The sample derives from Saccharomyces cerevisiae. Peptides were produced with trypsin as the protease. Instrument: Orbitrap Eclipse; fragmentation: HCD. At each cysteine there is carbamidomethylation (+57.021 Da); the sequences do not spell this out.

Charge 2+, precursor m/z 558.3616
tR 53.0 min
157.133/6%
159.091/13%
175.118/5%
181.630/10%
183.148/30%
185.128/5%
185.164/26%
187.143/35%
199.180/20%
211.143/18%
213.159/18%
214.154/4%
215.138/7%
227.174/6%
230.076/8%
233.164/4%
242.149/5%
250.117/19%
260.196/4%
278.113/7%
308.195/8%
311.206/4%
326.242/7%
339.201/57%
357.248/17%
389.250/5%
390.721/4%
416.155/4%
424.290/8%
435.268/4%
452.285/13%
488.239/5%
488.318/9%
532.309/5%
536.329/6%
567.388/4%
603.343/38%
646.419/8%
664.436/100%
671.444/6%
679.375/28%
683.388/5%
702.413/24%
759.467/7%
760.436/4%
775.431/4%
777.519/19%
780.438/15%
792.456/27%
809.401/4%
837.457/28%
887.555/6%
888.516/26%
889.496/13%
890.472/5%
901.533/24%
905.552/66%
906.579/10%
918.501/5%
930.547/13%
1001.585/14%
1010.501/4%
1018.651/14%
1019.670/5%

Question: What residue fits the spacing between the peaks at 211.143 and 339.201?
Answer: Difference 128.058, in line with glutamine (Q) (residue mass 128.059).

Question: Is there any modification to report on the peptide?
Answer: Nope.

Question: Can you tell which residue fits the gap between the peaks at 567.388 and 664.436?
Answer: Gap: 97.048 | Match: proline (P) | Residue mass: 97.053

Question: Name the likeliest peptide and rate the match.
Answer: PLQIPPLPLK
Posterior probability: 99%

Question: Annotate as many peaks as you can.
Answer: a2 at 183.148, b2 at 211.143, y2 at 260.196, internal IPP at 308.195, a3 at 311.206, b3 at 339.201, y3 at 357.248, a4 at 424.290, b4 at 452.285, b5-NH3 at 532.309, y5 at 567.388, y6 at 664.436, b7 at 759.467, y7 at 777.519, y9 at 1018.651